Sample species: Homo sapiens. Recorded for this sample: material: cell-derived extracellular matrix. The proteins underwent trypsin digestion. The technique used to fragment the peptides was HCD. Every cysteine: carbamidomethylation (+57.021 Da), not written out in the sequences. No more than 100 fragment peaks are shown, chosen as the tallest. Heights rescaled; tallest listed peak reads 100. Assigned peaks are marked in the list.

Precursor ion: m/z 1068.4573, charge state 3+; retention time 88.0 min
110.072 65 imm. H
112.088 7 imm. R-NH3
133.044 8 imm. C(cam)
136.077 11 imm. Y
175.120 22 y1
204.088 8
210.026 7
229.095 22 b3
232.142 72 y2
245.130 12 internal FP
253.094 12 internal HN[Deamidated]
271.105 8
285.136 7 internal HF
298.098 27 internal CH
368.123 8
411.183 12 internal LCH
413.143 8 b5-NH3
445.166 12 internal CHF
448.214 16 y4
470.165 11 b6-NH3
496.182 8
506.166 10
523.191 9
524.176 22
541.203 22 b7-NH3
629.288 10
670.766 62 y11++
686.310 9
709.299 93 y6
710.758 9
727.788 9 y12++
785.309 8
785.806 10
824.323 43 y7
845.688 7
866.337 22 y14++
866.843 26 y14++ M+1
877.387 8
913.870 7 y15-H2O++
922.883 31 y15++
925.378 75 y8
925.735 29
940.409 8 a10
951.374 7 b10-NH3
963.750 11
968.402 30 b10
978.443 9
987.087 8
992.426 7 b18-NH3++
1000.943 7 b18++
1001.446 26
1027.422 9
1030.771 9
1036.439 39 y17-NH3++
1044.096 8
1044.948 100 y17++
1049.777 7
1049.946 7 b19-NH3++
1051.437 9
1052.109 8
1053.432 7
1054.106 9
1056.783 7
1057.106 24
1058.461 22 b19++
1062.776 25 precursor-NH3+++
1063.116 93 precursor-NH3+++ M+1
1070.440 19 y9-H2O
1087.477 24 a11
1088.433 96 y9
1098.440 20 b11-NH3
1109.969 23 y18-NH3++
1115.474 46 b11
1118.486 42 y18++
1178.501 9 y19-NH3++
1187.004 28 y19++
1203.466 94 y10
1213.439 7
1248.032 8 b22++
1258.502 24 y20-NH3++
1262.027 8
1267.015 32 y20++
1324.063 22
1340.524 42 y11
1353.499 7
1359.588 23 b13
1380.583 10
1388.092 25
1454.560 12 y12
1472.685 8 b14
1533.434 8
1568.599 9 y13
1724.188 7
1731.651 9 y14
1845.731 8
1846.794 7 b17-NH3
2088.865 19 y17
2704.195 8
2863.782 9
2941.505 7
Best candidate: GGNSNGALCHFPFLYNNHN[Deamidated]YTDCTSEGR [near certain]
Calculated mass: 3202.3257 Da; Explained intensity: 79%; Organism: Homo sapiens